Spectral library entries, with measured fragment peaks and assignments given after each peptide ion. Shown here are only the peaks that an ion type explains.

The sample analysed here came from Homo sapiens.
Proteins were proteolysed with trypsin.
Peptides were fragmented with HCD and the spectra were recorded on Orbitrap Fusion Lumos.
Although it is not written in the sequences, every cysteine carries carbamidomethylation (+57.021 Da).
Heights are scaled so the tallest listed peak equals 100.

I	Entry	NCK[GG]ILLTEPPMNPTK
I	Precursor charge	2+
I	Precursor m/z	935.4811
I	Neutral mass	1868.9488
ProductMz	RA	label
275.080	17	b2
345.217	19	y3
517.214	26	b3
630.304	27	b4
784.400	100	y7
913.446	28	y8
1014.491	55	y9
1127.573	45	y10
1240.665	54	y11
1353.745	38	y12
Confidence: 99%

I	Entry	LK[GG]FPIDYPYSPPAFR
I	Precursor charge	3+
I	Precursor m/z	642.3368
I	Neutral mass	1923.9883
ProductMz	RA	label
175.119	16	y1
233.128	46	int YP-CO
261.125	22	int YP
294.169	18	y5²⁺
467.747	38	y8²⁺
473.246	22	y4-NH3
490.280	31	y4
503.300	34	b3
587.329	78	y5
674.362	95	y6
828.462	46	b6
837.424	82	y7
934.478	100	y8
991.522	66	b7
Confidence: 99%